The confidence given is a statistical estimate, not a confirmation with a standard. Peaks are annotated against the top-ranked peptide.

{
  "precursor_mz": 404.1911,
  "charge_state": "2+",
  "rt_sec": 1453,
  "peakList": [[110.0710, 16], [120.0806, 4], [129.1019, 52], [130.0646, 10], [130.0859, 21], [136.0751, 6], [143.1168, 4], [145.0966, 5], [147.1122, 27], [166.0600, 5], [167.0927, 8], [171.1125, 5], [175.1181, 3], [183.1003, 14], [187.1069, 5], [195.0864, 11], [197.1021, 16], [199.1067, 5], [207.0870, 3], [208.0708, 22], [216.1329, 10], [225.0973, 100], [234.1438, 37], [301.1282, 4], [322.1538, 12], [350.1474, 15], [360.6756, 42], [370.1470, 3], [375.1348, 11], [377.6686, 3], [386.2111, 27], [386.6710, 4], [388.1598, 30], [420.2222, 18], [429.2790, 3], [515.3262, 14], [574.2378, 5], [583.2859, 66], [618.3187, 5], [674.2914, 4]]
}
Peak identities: 147.11 [y1+], 234.14 [y2+], 420.22 [y3+], 583.29 [y4+], 360.68 [y5++], 225.10 [b2+], 388.16 [b3+], 574.24 [b4+], 129.10 [y1-H2O+], 130.09 [y1-NH3+], 216.13 [y2-H2O+], 207.09 [b2-H2O+], 370.15 [b3-H2O+], 197.10 [a2+], 301.13 [int(HY)], 322.15 [int(YW-CO)], 350.15 [int(YW)], 110.07 [imm H], 136.08 [imm Y]
Call: SHYWSK
Confidence in the match: 0.99
Precursor error: -4.3 ppm; Matched intensity: 74%; Bonds covered: 5 of 5; Order not shown by the fragments: none

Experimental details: In terms of species, the sample is from Homo sapiens. Dissociation method: HCD.